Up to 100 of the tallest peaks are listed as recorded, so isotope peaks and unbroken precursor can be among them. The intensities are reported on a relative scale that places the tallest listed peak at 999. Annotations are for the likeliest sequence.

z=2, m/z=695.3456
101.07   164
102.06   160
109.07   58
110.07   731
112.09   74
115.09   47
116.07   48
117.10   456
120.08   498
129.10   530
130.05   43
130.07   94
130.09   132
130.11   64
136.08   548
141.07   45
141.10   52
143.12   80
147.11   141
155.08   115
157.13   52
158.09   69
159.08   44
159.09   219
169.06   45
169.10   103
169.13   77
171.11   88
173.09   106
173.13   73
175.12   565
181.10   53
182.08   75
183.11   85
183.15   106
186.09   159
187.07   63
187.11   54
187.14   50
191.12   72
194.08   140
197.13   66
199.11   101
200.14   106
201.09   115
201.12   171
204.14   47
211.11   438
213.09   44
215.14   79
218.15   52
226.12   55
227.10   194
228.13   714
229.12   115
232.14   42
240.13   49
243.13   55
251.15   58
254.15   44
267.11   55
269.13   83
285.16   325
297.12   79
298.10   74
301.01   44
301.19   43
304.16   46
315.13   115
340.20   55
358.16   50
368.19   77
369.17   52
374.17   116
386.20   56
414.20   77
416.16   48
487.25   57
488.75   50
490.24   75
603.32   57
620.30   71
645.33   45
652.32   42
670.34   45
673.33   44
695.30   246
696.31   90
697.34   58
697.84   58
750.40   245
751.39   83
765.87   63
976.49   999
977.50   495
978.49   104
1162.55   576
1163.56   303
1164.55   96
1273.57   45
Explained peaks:
175.12,y1
304.16,y2
490.24,y3
603.32,y4
750.40,y5
976.49,y7
488.75,y7 2+
1162.55,y9
228.13,b2
285.16,b3
414.20,b4
158.09,y1-NH3
211.11,b2-NH3
200.14,a2
386.20,a4
297.12,int(QGE-H2O)
315.13,int(QGE)
374.17,int(PEF)
487.25,int(PEFL)
101.07,Imm-Q
102.06,Imm-E
112.09,Imm-R-NH3
120.08,Imm-F
159.09,Imm-W
977.50,y7 13C
1163.56,y9 13C
1164.55,y9 13C2
Candidates, best first: {"VQGEPEFLWER": "almost certain"}
PTMs: none
Chemical formula: C64H92N16O19
Calculated mass: 1388.6725 Da
Intensity explained: 47%
Bond coverage: 8 of 10
From protein: Corrinoid adenosyltransferase (yvqK, A0A0K2GBC6)
Position in protein: 181-191
Organism: Nitrospira moscoviensis
Measured neutral mass: 1388.677 Da
Order not fixed by the main ion series: V1-Q2, P5-E6

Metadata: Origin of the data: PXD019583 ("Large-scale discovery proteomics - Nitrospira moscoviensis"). The sample was prepared from Nitrospira moscoviensis. Sample details: strain: M-1; genome: NZ_CP011801.1; material: cells; medium: NOB mineral salts medium with nitrite; setting: membrane bioreactor, steady state; extract: membrane protein fraction (DDM solubilised). The digestion used trypsin. The instrument used was Q Exactive.